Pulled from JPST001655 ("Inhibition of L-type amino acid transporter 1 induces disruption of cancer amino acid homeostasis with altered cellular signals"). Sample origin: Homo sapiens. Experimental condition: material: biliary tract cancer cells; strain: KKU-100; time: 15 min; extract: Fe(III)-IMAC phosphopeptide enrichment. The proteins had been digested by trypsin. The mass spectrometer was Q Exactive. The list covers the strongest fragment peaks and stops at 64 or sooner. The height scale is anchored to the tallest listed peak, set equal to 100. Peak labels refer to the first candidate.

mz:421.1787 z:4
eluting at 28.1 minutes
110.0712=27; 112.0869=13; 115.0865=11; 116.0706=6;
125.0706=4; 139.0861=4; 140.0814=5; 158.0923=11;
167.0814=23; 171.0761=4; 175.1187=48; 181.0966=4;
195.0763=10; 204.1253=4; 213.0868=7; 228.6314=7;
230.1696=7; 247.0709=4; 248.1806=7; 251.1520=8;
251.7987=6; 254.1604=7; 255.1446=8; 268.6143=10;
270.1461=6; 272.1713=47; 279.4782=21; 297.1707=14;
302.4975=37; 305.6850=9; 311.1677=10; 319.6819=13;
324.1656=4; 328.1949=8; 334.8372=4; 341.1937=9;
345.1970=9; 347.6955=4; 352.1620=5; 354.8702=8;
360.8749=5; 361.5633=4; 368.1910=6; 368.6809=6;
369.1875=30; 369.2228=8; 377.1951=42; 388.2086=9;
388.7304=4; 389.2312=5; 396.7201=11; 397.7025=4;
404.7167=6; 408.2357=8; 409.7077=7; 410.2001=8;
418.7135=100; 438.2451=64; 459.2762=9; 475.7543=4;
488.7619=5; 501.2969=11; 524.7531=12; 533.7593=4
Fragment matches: 175.12 -> y1; 272.17 -> y2; 268.61 -> y4++; 345.20 -> b1; 501.30 -> b2; 251.15 -> b2++; 319.68 -> b3++; 377.20 -> b4++; 251.80 -> b4+++; 158.09 -> y1-NH3; 254.16 -> y2-H2O; 255.14 -> y2-NH3; 341.19 -> y3-H3PO4; 438.25 -> y4-H3PO4; 311.17 -> b3-NH3++; 368.19 -> b4-H2O++; 368.68 -> b4-NH3++; 418.71 -> b5-H3PO4++; 524.75 -> b7-H3PO4++; 213.09 -> int. PD; 110.07 -> Imm-H; 112.09 -> Imm-R-NH3; 230.17 -> tag ion
Candidate sequences:
1. [+229.1629]-DRHDT[+79.9663]PDPS[+79.9663]PR [99%]
Theoretical neutral mass: 1680.6861 Da; Precursor mass error: -0.3 ppm; Matched intensity: 59%; Cleavages seen: 7 of 10; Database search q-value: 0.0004; Protein: BUD13 homolog (BUD13, Q9BRD0); Location: 143-153; Protein's organism: Homo sapiens; Precursor neutral mass: 1680.686 Da